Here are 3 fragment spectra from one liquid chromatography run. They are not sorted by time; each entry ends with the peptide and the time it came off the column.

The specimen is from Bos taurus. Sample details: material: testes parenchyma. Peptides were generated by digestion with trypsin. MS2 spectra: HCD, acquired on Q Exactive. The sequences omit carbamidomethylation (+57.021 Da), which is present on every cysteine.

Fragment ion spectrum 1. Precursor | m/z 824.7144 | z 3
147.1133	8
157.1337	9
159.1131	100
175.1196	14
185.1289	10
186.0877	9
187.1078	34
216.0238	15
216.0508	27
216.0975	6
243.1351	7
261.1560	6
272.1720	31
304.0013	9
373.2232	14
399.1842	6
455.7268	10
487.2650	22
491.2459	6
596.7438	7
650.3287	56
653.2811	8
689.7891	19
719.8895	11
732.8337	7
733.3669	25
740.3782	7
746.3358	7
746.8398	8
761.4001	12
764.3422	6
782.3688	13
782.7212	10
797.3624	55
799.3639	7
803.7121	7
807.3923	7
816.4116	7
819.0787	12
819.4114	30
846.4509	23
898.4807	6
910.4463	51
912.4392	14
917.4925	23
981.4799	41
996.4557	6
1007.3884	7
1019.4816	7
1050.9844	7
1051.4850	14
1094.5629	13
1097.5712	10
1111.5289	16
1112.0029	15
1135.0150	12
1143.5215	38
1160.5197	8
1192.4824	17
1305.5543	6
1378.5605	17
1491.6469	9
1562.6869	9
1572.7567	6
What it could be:
* SVGQYDNHGSFGELALM[+15.9949]YNTPR (0.99)
Explained peaks:
147.1133	8	n/a
157.1337	9	int LA-CO
159.1131	100	a2+
175.1196	14	y1+
185.1289	10	int LA
186.0877	9	int GQ
187.1078	34	b2+
216.0238	15	n/a
216.0508	27	n/a
216.0975	6	int NT
243.1351	7	int EL
261.1560	6	n/a
272.1720	31	y2+
304.0013	9	n/a
373.2232	14	y3+
399.1842	6	y6++
455.7268	10	y7++
487.2650	22	y4+
491.2459	6	y8++
596.7438	7	b11++
650.3287	56	y5+
653.2811	8	n/a
689.7891	19	b13++
719.8895	11	n/a
732.8337	7	n/a
733.3669	25	y6-CH4SO+
740.3782	7	n/a
746.3358	7	b14++
746.8398	8	b14++ M+1
761.4001	12	n/a
764.3422	6	n/a
782.3688	13	n/a
782.7212	10	n/a
797.3624	55	y6+
799.3639	7	n/a
803.7121	7	n/a
807.3923	7	n/a
816.4116	7	n/a
819.0787	12	n/a
819.4114	30	n/a
846.4509	23	y7-CH4SO+
898.4807	6	n/a
910.4463	51	y7+
912.4392	14	n/a
917.4925	23	n/a
981.4799	41	y8+
996.4557	6	n/a
1007.3884	7	n/a
1019.4816	7	n/a
1050.9844	7	y18++
1051.4850	14	y18++ M+1
1094.5629	13	y9+
1097.5712	10	n/a
1111.5289	16	n/a
1112.0029	15	n/a
1135.0150	12	y20-NH3++
1143.5215	38	y20++
1160.5197	8	n/a
1192.4824	17	b11+
1305.5543	6	n/a
1378.5605	17	b13+
1491.6469	9	b14+
1562.6869	9	b15+
1572.7567	6	n/a
Recorded at 71.2 min

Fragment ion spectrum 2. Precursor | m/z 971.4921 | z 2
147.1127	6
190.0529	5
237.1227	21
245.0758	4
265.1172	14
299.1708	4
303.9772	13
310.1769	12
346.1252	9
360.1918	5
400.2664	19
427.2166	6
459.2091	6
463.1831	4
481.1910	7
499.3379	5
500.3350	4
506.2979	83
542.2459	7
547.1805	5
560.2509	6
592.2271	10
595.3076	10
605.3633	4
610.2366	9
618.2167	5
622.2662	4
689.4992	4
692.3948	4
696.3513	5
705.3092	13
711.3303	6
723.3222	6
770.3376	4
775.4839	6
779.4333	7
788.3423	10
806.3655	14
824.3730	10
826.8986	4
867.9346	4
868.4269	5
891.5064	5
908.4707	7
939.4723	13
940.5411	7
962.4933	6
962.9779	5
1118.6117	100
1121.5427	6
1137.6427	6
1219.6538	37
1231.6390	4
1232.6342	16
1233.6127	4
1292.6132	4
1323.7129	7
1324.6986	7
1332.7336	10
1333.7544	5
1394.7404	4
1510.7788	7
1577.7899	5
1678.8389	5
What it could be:
* TYTDELTPIESSVPVYK (0.99)
Explained peaks:
147.1127	6	y1+
190.0529	5	n/a
237.1227	21	a2+
245.0758	4	int DE
265.1172	14	b2+
299.1708	4	n/a
303.9772	13	n/a
310.1769	12	y2+
346.1252	9	int TDE
360.1918	5	int PVY
400.2664	19	n/a
427.2166	6	int PIES
459.2091	6	int TDEL
463.1831	4	b4-H2O+
481.1910	7	b4+
499.3379	5	n/a
500.3350	4	n/a
506.2979	83	y4+
542.2459	7	n/a
547.1805	5	n/a
560.2509	6	n/a
592.2271	10	b5-H2O+
595.3076	10	n/a
605.3633	4	y5+
610.2366	9	b5+
618.2167	5	n/a
622.2662	4	n/a
689.4992	4	n/a
692.3948	4	y6+
696.3513	5	n/a
705.3092	13	b6-H2O+
711.3303	6	n/a
723.3222	6	b6+
770.3376	4	n/a
775.4839	6	n/a
779.4333	7	y7+
788.3423	10	n/a
806.3655	14	b7-H2O+
824.3730	10	b7+
826.8986	4	n/a
867.9346	4	n/a
868.4269	5	n/a
891.5064	5	n/a
908.4707	7	y8+
939.4723	13	n/a
940.5411	7	n/a
962.4933	6	prec-H2O++
962.9779	5	prec-NH3++
1118.6117	100	y10+
1121.5427	6	n/a
1137.6427	6	n/a
1219.6538	37	y11+
1231.6390	4	n/a
1232.6342	16	n/a
1233.6127	4	n/a
1292.6132	4	n/a
1323.7129	7	n/a
1324.6986	7	n/a
1332.7336	10	y12+
1333.7544	5	n/a
1394.7404	4	n/a
1510.7788	7	n/a
1577.7899	5	n/a
1678.8389	5	n/a
Recorded at 78.7 min

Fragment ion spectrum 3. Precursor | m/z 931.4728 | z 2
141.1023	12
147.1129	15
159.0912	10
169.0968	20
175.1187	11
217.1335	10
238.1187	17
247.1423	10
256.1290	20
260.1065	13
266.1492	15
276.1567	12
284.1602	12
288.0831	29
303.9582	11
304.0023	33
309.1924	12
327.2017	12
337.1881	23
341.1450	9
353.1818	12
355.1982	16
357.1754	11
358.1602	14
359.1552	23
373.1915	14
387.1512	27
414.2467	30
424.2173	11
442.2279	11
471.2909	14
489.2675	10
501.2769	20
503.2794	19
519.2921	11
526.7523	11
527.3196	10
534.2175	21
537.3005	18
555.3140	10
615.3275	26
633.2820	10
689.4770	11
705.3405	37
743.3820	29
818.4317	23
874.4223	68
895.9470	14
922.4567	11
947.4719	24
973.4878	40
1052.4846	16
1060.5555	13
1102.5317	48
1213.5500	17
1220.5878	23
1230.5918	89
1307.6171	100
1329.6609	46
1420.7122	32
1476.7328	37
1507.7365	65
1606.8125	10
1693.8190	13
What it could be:
* APSVSISCLELSDNLEK (0.90)
Explained peaks:
141.1023	12	a2+
147.1129	15	y1+
159.0912	10	n/a
169.0968	20	b2+
175.1187	11	n/a
217.1335	10	n/a
238.1187	17	b3-H2O+
247.1423	10	n/a
256.1290	20	b3+
260.1065	13	n/a
266.1492	15	int PSV-H2O
276.1567	12	y2+
284.1602	12	int PSV
288.0831	29	n/a
303.9582	11	n/a
304.0023	33	n/a
309.1924	12	n/a
327.2017	12	a4+
337.1881	23	b4-H2O+
341.1450	9	n/a
353.1818	12	n/a
355.1982	16	b4+
357.1754	11	int NLE
358.1602	14	n/a
359.1552	23	n/a
373.1915	14	n/a
387.1512	27	n/a
414.2467	30	n/a
424.2173	11	b5-H2O+
442.2279	11	b5+
471.2909	14	n/a
489.2675	10	n/a
501.2769	20	n/a
503.2794	19	y4+
519.2921	11	n/a
526.7523	11	n/a
527.3196	10	a6+
534.2175	21	n/a
537.3005	18	b6-H2O+
555.3140	10	b6+
615.3275	26	n/a
633.2820	10	n/a
689.4770	11	n/a
705.3405	37	y6+
743.3820	29	n/a
818.4317	23	y7+
874.4223	68	n/a
895.9470	14	y16++
922.4567	11	prec-H2O++
947.4719	24	y8+
973.4878	40	n/a
1052.4846	16	n/a
1060.5555	13	y9+
1102.5317	48	n/a
1213.5500	17	n/a
1220.5878	23	y10+
1230.5918	89	n/a
1307.6171	100	y11+
1329.6609	46	n/a
1420.7122	32	y12+
1476.7328	37	n/a
1507.7365	65	y13+
1606.8125	10	y14+
1693.8190	13	y15+
Recorded at 79.8 min